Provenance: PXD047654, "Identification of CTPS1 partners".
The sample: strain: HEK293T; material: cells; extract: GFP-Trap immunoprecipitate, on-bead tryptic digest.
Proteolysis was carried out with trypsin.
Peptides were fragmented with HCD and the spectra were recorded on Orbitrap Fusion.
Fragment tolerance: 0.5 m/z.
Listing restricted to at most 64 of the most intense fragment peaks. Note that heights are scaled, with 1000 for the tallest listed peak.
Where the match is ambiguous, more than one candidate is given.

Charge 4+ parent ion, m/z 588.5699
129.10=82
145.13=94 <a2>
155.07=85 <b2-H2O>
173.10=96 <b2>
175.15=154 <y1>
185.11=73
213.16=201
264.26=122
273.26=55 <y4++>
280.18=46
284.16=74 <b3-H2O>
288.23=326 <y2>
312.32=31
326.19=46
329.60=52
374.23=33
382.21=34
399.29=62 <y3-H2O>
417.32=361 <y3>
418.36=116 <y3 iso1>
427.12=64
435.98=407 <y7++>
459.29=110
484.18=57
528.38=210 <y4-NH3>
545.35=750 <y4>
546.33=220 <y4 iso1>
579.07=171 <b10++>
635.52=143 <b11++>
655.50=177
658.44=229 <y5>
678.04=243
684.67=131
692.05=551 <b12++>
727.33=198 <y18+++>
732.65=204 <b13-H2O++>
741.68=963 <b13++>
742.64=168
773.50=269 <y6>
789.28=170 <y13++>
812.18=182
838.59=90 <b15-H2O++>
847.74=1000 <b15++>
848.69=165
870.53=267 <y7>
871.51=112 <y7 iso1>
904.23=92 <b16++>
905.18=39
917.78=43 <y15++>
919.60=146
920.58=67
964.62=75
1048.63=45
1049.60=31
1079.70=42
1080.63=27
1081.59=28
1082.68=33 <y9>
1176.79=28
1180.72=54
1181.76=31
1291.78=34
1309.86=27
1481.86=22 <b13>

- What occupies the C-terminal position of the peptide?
  Arginine, symbol R.

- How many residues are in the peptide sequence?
  The peptide is 20 residues long.

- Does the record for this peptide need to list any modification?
  No, none to report.

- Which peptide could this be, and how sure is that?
  ATETDKEPQRLLVPDIQEIR, 99%

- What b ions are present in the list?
  b2, b10, b11, b12, b13, b15 and b16.

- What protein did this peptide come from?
  Kinesin-like protein KIF1A (KIF1A, Q12756), residues 1552 to 1571.

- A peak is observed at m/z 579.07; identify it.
  At m/z 579.07 the ion is b10++, which denotes the first 10 residues (ATETDKEPQR), charge 2+.

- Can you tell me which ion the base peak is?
  What appears at m/z 847.74 is b15++, namely the first 15 residues (ATETDKEPQRLLVPD), charge 2+.